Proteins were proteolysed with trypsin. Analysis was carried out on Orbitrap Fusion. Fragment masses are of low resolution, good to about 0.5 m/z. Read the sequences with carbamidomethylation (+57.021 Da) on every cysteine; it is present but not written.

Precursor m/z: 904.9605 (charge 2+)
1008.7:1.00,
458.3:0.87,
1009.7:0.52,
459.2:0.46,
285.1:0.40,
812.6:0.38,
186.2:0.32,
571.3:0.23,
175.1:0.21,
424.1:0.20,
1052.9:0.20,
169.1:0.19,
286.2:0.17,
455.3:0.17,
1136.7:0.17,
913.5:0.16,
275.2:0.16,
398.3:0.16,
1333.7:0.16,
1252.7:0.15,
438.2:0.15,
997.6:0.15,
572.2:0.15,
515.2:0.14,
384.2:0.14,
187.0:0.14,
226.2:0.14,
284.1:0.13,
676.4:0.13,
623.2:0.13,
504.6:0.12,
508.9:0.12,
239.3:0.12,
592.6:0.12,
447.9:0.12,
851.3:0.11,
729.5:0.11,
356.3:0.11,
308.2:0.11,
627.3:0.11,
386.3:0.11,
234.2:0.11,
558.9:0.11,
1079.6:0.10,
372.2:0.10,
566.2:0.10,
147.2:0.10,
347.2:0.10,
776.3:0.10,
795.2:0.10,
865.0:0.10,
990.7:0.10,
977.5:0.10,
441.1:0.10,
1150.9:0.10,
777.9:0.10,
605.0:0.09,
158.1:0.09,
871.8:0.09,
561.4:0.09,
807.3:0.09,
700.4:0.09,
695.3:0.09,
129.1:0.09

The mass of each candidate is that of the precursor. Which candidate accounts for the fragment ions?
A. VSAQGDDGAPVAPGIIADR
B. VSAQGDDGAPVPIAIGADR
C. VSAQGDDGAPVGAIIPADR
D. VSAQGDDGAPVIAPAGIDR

VSAQGDDGAPVGAIIPADR, labeled C. Match counts for b and y ions: 10 for A, 10 for B, 12 for C and 10 for D.

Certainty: very high
Fragment annotation: y1-NH3 158.1; b2-H2O 169.1; y1 175.1; b4 386.3; y4 458.3; y5 571.3; y8 812.6; y10-H2O 990.7; b11 997.6; y10 1008.7; y10 M+1 1009.7; y11 1079.6; y12 1136.7; b15-H2O 1333.7